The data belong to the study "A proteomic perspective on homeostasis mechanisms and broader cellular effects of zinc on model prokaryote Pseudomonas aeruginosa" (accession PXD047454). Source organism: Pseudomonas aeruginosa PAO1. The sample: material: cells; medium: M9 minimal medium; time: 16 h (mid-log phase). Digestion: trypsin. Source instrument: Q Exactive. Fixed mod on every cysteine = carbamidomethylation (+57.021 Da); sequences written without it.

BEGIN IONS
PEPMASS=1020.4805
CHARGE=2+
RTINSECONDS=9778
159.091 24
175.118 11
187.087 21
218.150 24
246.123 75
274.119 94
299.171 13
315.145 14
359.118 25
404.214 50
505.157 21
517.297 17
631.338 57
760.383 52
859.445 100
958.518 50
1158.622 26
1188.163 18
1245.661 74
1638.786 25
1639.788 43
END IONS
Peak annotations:
mz,ion
859.445,y8
274.119,b2
246.123,a2
1245.661,y12
631.338,y6
760.383,y7
404.214,y4
958.518,y9
1639.788,y15 iso1
1158.622,y11
359.118,int QDD
1638.786,y15
218.150,y2
159.091,imm. W
517.297,y5
315.145,int WQ
Interpretation: SWQDDYSSLVVENLGEAK
Probability: 0.99
Alternatives: none close
Modified residues: none
Calculated mass: 2038.9484 Da
Explained intensity: 90%
Bonds covered: 11 of 17
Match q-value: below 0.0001
From protein: NAD-specific glutamate dehydrogenase (gdhB, Q9HZE0)
Position in protein: 494-511
Species: Pseudomonas aeruginosa
Precursor neutral mass: 2038.946 Da